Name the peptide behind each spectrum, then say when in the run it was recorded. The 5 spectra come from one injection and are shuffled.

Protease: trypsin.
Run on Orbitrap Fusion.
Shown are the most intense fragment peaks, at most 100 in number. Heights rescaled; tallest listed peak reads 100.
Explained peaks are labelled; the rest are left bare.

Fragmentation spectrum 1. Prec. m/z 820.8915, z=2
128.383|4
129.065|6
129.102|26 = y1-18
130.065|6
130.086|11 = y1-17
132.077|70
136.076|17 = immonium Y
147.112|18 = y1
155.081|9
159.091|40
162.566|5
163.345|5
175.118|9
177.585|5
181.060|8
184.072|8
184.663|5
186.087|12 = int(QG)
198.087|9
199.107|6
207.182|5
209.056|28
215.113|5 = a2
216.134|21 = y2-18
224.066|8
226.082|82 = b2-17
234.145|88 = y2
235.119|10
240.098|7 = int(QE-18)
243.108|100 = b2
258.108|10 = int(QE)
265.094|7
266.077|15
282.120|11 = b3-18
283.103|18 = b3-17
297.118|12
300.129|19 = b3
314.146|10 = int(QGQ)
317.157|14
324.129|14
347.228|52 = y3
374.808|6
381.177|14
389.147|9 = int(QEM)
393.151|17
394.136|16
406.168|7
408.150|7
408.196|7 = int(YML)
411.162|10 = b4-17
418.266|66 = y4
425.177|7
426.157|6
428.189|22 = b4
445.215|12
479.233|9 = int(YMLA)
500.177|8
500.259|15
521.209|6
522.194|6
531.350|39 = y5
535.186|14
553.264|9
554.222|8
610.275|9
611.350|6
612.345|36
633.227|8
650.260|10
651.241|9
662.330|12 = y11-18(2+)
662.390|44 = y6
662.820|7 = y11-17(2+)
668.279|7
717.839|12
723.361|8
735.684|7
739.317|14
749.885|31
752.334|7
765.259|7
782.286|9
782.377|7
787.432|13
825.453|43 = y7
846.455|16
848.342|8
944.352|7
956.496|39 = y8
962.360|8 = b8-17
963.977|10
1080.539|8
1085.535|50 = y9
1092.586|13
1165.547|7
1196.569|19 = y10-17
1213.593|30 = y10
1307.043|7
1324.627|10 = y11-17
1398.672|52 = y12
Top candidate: NQGQQEMYMLAISK
Conf.: confident, 99%
RT: 37.0 min

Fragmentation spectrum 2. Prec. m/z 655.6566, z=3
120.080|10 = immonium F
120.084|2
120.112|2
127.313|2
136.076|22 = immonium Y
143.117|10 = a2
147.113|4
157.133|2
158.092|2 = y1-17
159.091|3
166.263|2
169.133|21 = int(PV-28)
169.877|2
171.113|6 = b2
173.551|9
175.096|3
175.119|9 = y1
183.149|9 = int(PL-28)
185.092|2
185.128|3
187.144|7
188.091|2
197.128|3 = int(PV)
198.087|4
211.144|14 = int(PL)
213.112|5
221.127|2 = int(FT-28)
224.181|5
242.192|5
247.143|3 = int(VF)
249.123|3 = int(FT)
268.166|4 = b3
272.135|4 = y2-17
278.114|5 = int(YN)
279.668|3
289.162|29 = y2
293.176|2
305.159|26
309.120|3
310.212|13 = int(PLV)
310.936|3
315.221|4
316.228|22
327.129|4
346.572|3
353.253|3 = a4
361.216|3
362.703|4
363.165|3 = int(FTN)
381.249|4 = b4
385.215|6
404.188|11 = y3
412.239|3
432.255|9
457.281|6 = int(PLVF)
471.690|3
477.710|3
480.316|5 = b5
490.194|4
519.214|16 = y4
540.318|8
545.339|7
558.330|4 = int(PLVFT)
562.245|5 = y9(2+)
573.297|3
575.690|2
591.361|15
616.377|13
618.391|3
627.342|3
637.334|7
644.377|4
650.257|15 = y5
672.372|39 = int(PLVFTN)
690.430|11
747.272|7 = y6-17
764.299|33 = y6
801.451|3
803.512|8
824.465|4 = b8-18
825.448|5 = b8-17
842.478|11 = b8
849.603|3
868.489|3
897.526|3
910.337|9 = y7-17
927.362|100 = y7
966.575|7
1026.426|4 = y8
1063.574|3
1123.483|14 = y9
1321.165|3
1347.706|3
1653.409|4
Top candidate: VAPLVFTNPVYNMDDNR
Conf.: confident, 99%
RT: 41.6 min

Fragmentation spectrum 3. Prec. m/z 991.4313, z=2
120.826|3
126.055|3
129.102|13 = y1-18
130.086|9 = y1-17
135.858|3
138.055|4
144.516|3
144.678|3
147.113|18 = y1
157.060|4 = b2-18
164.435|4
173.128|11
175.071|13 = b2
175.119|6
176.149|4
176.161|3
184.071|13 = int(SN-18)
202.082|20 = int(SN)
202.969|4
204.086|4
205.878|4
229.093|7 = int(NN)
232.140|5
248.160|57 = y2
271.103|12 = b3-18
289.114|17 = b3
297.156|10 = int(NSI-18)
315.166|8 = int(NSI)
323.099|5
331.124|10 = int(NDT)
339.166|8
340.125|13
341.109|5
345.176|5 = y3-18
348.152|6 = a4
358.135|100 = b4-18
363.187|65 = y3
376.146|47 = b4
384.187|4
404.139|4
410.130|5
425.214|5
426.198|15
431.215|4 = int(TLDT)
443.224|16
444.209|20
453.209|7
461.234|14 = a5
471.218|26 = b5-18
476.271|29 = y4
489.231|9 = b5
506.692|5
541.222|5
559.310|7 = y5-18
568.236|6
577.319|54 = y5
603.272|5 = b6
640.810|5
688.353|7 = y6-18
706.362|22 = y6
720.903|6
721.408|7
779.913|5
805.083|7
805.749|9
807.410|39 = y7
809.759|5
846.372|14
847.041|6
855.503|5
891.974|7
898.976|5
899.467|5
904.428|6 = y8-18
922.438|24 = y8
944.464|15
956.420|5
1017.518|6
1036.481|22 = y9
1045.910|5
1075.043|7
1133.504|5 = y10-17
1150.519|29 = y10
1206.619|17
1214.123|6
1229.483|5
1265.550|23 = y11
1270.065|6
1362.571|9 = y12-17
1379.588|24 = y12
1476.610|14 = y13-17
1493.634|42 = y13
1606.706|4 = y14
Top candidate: SSNSINNDNNDTETLDTK
Conf.: confident, 99%
RT: 27.1 min

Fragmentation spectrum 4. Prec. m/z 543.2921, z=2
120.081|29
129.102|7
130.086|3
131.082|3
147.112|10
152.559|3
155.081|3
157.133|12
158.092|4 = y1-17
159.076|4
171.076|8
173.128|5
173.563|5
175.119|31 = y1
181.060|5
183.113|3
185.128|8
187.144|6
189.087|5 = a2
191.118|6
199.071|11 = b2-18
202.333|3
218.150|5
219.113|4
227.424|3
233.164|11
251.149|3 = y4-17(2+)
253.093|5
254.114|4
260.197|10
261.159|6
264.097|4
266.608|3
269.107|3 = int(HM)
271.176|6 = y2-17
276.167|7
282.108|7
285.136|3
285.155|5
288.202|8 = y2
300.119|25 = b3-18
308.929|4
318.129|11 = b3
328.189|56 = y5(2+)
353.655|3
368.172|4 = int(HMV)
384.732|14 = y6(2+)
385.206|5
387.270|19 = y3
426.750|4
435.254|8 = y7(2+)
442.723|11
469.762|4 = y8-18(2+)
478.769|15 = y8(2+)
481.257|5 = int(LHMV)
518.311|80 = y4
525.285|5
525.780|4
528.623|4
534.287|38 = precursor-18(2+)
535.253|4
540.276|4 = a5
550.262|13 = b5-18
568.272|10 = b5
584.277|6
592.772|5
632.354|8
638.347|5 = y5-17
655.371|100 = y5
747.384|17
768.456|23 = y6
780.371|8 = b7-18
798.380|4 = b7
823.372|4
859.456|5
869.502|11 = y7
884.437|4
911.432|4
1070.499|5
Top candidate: ESTLHMVLR
Conf.: confident, 99%
RT: 30.4 min

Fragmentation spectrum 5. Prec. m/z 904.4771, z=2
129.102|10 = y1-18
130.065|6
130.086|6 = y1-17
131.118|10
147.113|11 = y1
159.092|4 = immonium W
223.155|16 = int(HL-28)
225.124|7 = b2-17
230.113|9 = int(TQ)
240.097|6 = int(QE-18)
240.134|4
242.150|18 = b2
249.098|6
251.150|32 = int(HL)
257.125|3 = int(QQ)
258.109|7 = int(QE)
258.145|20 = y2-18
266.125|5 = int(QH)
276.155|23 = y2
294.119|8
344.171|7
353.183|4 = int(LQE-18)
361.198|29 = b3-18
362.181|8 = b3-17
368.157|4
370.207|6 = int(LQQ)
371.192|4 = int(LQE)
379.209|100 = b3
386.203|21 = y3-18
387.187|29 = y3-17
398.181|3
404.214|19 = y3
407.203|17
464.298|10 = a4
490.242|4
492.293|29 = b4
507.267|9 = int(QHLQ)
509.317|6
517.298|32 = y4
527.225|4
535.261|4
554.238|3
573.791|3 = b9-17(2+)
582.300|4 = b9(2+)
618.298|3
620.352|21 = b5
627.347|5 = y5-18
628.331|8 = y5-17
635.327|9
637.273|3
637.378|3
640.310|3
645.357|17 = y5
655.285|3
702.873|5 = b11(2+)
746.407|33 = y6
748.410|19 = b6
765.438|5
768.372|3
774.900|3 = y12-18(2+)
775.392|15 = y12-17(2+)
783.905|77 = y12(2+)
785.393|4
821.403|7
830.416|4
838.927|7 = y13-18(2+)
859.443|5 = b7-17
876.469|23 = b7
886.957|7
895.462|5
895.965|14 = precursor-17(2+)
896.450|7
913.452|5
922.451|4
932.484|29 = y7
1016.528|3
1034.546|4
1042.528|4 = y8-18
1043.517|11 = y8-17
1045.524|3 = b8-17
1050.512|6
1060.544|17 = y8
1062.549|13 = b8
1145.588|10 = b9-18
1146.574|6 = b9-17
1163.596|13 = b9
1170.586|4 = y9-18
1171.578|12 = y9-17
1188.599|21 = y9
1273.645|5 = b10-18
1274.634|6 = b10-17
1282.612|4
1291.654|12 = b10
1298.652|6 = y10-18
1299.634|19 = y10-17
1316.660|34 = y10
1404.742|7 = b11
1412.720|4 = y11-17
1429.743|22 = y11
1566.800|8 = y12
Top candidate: LQHLQQQWTQLQEK
Conf.: confident, 99%
RT: 30.9 min